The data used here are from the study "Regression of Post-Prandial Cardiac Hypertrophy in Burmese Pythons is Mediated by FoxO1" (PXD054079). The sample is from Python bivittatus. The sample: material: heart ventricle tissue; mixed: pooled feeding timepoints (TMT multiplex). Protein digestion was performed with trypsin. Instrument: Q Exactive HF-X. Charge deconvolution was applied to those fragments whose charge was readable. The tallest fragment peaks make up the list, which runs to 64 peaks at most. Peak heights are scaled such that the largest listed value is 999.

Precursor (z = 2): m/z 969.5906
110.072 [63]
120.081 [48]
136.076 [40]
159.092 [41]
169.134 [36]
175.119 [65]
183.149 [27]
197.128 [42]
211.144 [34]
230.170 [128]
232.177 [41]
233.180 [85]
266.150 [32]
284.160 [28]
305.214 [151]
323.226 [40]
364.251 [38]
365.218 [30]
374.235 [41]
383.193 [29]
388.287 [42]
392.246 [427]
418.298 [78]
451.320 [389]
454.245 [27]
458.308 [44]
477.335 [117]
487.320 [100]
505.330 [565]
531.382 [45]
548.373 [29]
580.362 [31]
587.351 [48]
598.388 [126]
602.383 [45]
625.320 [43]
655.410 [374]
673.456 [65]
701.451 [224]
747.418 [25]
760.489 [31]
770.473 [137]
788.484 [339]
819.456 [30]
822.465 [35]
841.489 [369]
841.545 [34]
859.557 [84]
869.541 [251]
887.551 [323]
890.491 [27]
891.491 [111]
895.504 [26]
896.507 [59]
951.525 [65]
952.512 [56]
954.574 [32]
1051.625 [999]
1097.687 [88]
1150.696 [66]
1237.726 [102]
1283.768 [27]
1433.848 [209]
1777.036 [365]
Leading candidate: [+304.2071]-SLPVSVPIWGFK[+304.2071], probability 0.99
Explained intensity: 77% | Backbone bonds with an ion: 11 of 11 | Source protein: Proline-rich AKT1 substrate 1 (AKT1S1, A0A9F2WEN3) | Organism: Python bivittatus
What each peak is: 120.081: imm. F; 159.092: imm. W; 169.134: int PV-28; 183.149: int LP-28; 197.128: int PV; 211.144: int LP; 266.150: int PVS-18; 284.160: int PVS; 305.214: tag ion; 364.251: a_1; 392.246: b_1; 451.320: y_1; 454.245: int PIWG; 477.335: a_2; 487.320: b_2-18; 505.330: b_2; 598.388: y_2; 602.383: b_3; 655.410: y_3; 673.456: a_4; 701.451: b_4; 760.489: a_5; 770.473: b_5-18; 788.484: b_5; 841.489: y_4; 859.557: a_6; 869.541: b_6-18; 887.551: b_6; 954.574: y_5; 1051.625: y_6; 1097.687: b_8; 1150.696: y_7; 1237.726: y_8; 1283.768: b_9; 1433.848: y_10